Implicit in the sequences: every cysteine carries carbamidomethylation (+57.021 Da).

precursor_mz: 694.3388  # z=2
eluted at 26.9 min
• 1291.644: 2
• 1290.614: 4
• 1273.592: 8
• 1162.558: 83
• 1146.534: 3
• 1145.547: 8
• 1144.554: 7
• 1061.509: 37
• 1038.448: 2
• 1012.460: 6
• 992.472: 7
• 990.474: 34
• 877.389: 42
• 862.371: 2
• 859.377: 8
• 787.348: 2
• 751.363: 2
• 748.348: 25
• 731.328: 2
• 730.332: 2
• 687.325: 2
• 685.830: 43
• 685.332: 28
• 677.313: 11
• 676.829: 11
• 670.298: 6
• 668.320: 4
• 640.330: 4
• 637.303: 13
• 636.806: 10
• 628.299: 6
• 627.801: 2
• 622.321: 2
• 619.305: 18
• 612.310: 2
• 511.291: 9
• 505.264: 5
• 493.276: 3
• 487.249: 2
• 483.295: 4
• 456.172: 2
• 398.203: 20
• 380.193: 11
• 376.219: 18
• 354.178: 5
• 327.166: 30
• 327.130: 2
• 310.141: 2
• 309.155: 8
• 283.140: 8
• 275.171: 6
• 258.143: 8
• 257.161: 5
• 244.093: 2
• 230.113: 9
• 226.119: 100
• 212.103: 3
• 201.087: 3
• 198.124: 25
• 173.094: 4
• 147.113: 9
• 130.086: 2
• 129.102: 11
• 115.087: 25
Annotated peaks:
b2: 226.119
y10: 1162.558
precursor-NH3 2+: 685.830
y7: 877.389
y9: 1061.509
y8: 990.474
b3: 327.166
precursor-H2O 2+: 685.332
a2: 198.124
y6: 748.348
b4: 398.203
y5: 619.305
y3: 376.219
y11-NH3 2+: 637.303
b4-H2O: 380.193
y1-H2O: 129.102
y11-H2O 2+: 636.806
y1: 147.113
b5: 511.291
internal QT: 230.113
y11-NH3: 1273.592
y2-NH3: 258.143
b3-H2O: 309.155
y7-H2O: 859.377
y10-H2O: 1144.554
y2: 275.171
b9: 1012.460
y2-H2O: 257.161
y4: 505.264
a5: 483.295
b6: 640.330
y11: 1290.614
internal TA: 173.094
b5-H2O: 493.276
internal QT-H2O: 212.103
b7-H2O: 751.363
internal EN: 244.093
b3-NH3: 310.141
b6-H2O: 622.321
y1-NH3: 130.086
y4-H2O: 487.249
y6-NH3: 731.328
y6-H2O: 730.332
Ranked matches:
1) PQTALEENETQK - 99%
Monoisotopic mass: 1386.6627 Da; Error: +0.3 ppm; Explained intensity: 85%; Cleavages seen: 11 of 11; Protein match: Small ribosomal subunit protein mS23 (MRPS23, Q9Y3D9); Position in protein: 158-169; Protein's organism: Homo sapiens

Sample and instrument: Organism(s): Homo sapiens. For digestion, trypsin was used. The peptide ions were fragmented by HCD.